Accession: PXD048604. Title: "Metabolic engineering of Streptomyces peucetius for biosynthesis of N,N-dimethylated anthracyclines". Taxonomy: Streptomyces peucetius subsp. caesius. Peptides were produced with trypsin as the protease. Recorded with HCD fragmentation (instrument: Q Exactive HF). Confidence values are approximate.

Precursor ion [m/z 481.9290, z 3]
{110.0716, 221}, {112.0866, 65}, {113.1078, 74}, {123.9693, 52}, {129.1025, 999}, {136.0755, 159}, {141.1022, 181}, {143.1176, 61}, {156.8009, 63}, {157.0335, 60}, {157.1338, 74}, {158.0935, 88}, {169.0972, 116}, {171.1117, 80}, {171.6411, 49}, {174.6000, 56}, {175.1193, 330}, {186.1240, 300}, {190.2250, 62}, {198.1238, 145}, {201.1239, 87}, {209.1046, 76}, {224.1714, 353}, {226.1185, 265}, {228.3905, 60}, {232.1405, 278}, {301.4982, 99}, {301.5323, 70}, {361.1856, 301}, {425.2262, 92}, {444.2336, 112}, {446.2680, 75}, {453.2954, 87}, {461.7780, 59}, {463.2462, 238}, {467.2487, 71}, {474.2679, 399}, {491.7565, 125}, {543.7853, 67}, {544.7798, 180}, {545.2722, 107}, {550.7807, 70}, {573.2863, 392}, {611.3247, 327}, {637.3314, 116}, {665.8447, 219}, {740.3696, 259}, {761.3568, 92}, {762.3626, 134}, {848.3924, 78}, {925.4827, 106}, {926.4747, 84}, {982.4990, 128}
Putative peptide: LGKYGK(+57.02)EHLEGR - 90%
Monoisotopic mass: 1442.7630 Da
Mass error: +1.5 ppm
Matched intensity: 54%
Bond coverage: 11 of 11
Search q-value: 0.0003
From protein: NAD(P)/FAD-dependent oxidoreductase (OGH68_14210, A0ABY6I8F8)
Species: Streptomyces peucetius
Measured neutral mass: 1442.765 Da
Order not shown by the fragments: none
What each peak is:
{110.0716, 221} "immonium H", {112.0866, 65} "immonium R-NH3", {113.1078, 74} "?", {123.9693, 52} "?", {129.1025, 999} "?", {136.0755, 159} "immonium Y", {141.1022, 181} "b3-H2O++", {143.1176, 61} "a2", {156.8009, 63} "?", {157.0335, 60} "?", {157.1338, 74} "?", {158.0935, 88} "y1-NH3", {169.0972, 116} "?", {171.1117, 80} "b2", {171.6411, 49} "?", {174.6000, 56} "?", {175.1193, 330} "y1", {186.1240, 300} "int(GK)", {190.2250, 62} "?", {198.1238, 145} "?", {201.1239, 87} "?", {209.1046, 76} "?", {224.1714, 353} "?", {226.1185, 265} "?", {228.3905, 60} "?", {232.1405, 278} "y2", {301.4982, 99} "?", {301.5323, 70} "?", {361.1856, 301} "y3", {425.2262, 92} "y10+++", {444.2336, 112} "y11+++", {446.2680, 75} "?", {453.2954, 87} "?", {461.7780, 59} "?", {463.2462, 238} "y7++", {467.2487, 71} "?", {474.2679, 399} "y4", {491.7565, 125} "y8++", {543.7853, 67} "?", {544.7798, 180} "?", {545.2722, 107} "?", {550.7807, 70} "?", {573.2863, 392} "y9++", {611.3247, 327} "y5", {637.3314, 116} "y10++", {665.8447, 219} "y11++", {740.3696, 259} "y6", {761.3568, 92} "?", {762.3626, 134} "?", {848.3924, 78} "?", {925.4827, 106} "y7", {926.4747, 84} "?", {982.4990, 128} "y8"